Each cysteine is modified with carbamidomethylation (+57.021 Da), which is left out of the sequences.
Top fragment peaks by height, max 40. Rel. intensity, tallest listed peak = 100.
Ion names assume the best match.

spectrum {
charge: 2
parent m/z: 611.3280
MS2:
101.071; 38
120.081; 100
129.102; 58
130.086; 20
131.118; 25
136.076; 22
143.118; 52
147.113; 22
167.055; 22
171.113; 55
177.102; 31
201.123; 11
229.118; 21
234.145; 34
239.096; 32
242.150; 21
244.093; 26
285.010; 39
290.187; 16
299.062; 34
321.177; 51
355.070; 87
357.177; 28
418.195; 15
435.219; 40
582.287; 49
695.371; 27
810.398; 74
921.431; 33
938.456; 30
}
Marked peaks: 147.113 [y1] | 234.145 [y2] | 321.177 [y3] | 435.219 [y4] | 582.287 [y5] | 695.371 [y6] | 810.398 [y7] | 938.456 [y8] | 171.113 [b2] | 129.102 [y1-H2O] | 130.086 [y1-NH3] | 418.195 [y4-NH3] | 921.431 [y8-NH3] | 143.118 [a2] | 201.123 [int(DL-CO)] | 229.118 [int(DL)] | 242.150 [int(LQ)] | 244.093 [int(QD)] | 357.177 [int(LQD)] | 101.071 [imm Q] | 120.081 [imm F]
Best candidate: LGLQDLFNSSK (confident)
Calculated mass: 1220.6401 Da
Mass error: +1.1 ppm
Backbone bonds with an ion: 9 of 10
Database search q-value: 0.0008
Species: Rattus norvegicus

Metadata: The sample comes from Rattus norvegicus. Sample conditions: method: nanoLC-MS/MS, data-dependent acquisition, label-free. The digestion used trypsin.